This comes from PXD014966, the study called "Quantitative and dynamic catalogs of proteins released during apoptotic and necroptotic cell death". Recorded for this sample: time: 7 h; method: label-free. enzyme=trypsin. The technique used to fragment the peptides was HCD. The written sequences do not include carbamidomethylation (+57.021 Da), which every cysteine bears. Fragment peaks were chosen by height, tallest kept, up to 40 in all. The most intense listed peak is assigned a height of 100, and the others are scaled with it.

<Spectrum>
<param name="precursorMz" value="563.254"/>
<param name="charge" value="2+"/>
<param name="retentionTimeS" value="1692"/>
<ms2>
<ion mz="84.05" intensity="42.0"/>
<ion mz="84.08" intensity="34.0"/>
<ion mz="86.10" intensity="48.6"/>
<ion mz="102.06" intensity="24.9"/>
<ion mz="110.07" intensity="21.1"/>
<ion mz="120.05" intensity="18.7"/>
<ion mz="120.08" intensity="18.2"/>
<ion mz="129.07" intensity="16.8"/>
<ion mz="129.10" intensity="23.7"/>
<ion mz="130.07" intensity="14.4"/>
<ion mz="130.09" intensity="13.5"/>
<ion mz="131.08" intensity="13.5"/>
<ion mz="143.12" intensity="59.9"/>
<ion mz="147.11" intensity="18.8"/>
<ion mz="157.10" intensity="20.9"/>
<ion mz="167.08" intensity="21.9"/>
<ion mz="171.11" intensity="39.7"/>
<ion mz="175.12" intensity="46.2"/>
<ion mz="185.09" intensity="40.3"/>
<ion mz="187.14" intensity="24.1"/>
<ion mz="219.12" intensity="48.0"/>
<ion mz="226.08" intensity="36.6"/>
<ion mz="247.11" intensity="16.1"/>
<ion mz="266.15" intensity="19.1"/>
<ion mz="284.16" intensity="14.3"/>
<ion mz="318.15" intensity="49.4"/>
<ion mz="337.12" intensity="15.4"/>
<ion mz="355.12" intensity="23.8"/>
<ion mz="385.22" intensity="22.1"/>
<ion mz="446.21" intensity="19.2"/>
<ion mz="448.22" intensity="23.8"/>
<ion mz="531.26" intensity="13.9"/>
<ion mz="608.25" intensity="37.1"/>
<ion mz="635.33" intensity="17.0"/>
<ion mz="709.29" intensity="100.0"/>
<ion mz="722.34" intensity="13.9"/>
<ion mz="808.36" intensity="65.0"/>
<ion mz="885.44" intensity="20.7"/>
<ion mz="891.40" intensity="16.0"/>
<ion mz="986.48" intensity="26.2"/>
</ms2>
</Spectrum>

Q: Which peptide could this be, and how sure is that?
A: GLM[+15.9949]VTCGTDR (99%)

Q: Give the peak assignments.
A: 175.12 [y1], 448.22 [y4], 608.25 [y5], 709.29 [y6], 808.36 [y7], 171.11 [b2], 318.15 [b3], 891.40 [y8-CH4SO], 143.12 [a2], 531.26 [precursor-CH4SO^2], 219.12 [int M[+15.9949]V-CO], 247.11 [int M[+15.9949]V], 86.10 [immonium L/I]

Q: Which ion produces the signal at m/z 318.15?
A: The ion b3 accounts for m/z 318.15: the first 3 residues (GLM), charge 1+.